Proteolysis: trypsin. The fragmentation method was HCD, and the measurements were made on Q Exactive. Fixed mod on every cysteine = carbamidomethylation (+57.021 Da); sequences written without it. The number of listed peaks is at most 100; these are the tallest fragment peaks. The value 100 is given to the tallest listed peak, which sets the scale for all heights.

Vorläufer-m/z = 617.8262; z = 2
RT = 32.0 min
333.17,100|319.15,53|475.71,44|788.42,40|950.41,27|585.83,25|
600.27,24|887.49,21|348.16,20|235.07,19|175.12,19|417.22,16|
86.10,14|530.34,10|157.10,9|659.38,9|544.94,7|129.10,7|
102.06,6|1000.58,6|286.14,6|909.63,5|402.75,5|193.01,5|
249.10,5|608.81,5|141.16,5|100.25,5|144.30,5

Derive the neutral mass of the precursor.
The neutral mass is 1233.638 Da, from (m/z − 1.00728) × 2.

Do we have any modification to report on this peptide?
The answer is yes: oxidation on M1.

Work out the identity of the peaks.
  175.12 y1 +R
  530.34 y5
  659.38 y6 +E
  788.42 y7 +E
  887.49 y8 +V
  1000.58 y9 +L
  235.07 b2 +M[Oxidation]S
  348.16 b3 +L
  585.83 p-CH4SO^2
  86.10 immonium L/I
  102.06 immonium E

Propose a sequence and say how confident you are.
M[Oxidation]SLVEEGAVKR (prob. 0.99)

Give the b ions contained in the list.
b2 and b3.